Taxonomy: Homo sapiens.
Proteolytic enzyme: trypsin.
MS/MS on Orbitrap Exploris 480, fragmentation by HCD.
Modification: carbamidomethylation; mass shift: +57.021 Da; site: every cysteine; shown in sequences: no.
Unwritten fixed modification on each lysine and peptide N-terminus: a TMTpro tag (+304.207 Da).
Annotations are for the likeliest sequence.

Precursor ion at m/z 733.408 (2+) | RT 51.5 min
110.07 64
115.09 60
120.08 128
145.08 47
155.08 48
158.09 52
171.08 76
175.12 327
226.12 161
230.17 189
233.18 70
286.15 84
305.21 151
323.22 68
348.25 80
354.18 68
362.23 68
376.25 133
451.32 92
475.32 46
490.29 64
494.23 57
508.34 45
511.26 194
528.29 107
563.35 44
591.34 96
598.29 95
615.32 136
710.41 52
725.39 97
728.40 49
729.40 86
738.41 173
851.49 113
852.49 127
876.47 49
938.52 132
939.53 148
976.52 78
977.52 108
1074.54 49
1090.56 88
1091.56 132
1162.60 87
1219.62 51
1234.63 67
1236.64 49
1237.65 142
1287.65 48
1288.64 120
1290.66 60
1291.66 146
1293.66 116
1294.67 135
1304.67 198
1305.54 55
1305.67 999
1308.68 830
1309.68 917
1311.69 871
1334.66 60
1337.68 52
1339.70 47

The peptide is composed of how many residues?
Residues: 10.

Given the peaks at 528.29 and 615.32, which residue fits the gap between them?
The distance between the peaks is 87.03, which fits the residue mass of serine (S), 87.03.

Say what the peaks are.
120.08  imm. F
158.09  y1-NH3
175.12  y1
286.15  y2-NH3
305.21  whole tag
348.25  a1
354.18  int PQQ
376.25  b1
490.29  b2
511.26  y4-NH3
528.29  y4
563.35  a3
591.34  b3
598.29  y5-NH3
615.32  y5
710.41  a4
728.40  y6
738.41  b4
851.49  b5
938.52  b6
939.53  b6 M+1
976.52  y8
1090.56  y9

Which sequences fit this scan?
ANTFISPQQR, confident, 99%

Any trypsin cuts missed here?
No site was missed.

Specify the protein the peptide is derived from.
Matrix Gla protein (MGP, P08493), residues 40 to 49.

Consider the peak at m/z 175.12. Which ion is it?
The signal at m/z 175.12 corresponds to y1, namely the last residue (R), charge 1+.